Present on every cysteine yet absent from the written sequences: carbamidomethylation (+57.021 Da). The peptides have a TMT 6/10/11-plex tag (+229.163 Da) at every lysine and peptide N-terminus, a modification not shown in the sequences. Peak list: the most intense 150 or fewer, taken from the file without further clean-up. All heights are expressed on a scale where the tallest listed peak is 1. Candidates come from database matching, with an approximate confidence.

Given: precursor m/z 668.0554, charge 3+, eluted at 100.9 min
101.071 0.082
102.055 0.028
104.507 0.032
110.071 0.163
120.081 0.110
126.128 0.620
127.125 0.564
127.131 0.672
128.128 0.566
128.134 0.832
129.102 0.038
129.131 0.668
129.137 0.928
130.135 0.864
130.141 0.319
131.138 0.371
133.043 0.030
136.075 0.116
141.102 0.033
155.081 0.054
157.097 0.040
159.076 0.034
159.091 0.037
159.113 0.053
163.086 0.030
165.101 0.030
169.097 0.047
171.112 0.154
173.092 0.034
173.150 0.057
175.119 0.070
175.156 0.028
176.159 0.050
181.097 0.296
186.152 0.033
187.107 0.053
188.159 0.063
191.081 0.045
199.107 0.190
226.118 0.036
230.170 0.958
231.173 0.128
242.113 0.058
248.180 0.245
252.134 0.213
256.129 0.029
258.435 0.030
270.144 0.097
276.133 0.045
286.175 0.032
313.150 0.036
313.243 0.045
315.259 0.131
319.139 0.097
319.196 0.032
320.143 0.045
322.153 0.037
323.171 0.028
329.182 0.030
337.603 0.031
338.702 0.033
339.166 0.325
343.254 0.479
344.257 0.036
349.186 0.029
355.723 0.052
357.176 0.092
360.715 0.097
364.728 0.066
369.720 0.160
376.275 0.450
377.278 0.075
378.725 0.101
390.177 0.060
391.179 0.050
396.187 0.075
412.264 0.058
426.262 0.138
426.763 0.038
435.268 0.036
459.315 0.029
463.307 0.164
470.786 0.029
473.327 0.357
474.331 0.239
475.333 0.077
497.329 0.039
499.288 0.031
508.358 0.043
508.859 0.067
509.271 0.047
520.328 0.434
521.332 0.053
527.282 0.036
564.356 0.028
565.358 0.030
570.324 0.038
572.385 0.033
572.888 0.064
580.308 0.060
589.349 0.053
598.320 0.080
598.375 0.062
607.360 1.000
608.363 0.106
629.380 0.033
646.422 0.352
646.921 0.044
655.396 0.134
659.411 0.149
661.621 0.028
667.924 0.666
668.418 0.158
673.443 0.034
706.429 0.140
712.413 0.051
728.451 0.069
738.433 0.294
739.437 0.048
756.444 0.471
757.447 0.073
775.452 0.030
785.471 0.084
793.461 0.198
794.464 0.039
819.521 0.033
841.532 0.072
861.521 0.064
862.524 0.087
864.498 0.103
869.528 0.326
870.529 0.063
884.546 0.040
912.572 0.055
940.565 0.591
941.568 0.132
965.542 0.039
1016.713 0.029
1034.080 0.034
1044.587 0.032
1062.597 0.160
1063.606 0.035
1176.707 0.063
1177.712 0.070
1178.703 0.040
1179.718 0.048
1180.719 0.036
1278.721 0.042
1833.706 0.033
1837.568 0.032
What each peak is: y(1) 376.275, y(2) 463.307, y(3) 520.328, y(4) 607.360, y(5) 706.429, y(6) 793.461, y(7) 864.498, y(8) 965.542, y(9) 1062.597, b(1) 343.254, b(3) 497.329, b(4) 598.375, b(5) 655.396, b(6) 756.444, b(7) 869.528, b(8) 940.565, y(4)-18 589.349, y(6)-18 775.452, y(9)-18 1044.587, b(6)-18 738.433, b(12)-18 1278.721, a(1) 315.259, a(6) 728.451, a(7) 841.532, a(8) 912.572, int. AP-28 141.102, int. PG 155.081, int. GT 159.076, int. SV-28 159.113, int. AP 169.097, int. PT-28 171.112, int. TA 173.092, int. PT-18 181.097, int. SV 187.107, int. PT 199.107, int. APT-18 252.134, int. PGT 256.129, int. APT 270.144, int. TLA 286.175, int. PGTG 313.150, int. PTAS 357.176, int. PGTGTL 527.282, cleaved tag 230.170, reporter 126.128, reporter 127.125, reporter 127.131, reporter 128.128, reporter 128.134, reporter 129.131, reporter 129.137, reporter 130.135, reporter 130.141, reporter 131.138, cleaved tag isotope 231.173, b(1) isotope 344.257, y(1) isotope 377.278, y(3) isotope 521.332, y(4) isotope 608.363, b(6)-18 isotope 739.437, b(6) isotope 757.447, y(6) isotope 794.464, b(7) isotope 870.529, b(8) isotope 941.568, y(9) isotope 1063.606
Putative IDs:
#1 IPGTGTLAPTASVSGSK [very strong]
Molecular formula: C82[13C]8H154N20[15N]2O28
Calculated mass: 2001.1512 Da
Precursor mass error: -3.4 ppm
Share of listed intensity explained: 70%
Backbone bonds with an ion: 15 of 16
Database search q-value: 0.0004
Organism: Mus musculus
Order not shown by the fragments: P2-G3

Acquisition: organism=Mus musculus. Sample conditions: material: primary lung fibroblasts; tmt channels: control, hypoosmotic, hyperosmotic, low temperature, high temperature (duplicates) mixed in one run. enzyme=trypsin. MS2 spectra: HCD, acquired on Q Exactive.